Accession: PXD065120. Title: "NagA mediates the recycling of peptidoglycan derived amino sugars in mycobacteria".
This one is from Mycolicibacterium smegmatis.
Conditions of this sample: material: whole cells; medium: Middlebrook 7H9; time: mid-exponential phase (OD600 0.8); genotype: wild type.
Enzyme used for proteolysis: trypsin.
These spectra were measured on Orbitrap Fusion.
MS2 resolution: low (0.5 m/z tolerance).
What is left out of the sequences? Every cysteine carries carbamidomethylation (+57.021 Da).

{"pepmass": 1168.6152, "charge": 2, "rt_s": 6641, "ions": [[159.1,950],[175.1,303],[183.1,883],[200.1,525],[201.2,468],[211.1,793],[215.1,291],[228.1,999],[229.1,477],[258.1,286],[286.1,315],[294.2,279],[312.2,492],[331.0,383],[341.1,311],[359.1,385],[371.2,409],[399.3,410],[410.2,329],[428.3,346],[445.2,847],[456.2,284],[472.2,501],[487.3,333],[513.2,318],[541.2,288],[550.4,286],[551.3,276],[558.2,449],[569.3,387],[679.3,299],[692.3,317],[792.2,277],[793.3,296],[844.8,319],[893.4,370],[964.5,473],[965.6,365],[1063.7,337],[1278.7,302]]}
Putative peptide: PITSSTLTEEDVVATIEYLVR
Reliability: 99%
Modifications: none
Chemical formula: C103H170N24O37
Calculated mass: 2335.2159 Da
Mass error: -0.0 ppm
Observed mass: 2335.216 Da
Order not shown by the fragments: P1-I2, S5-V12, A14-I16, Y18-V20
Peak assignments: 175.1: y1 | 183.1: a2 | 211.1: b2 | 294.2: b3-H2O | 312.2: b3 | 371.2: a4 | 399.3: b4 | 550.4: y4 | 569.3: b6-H2O | 679.3: y5 | 964.5: y8 | 965.6: y8 isotope | 1063.7: y9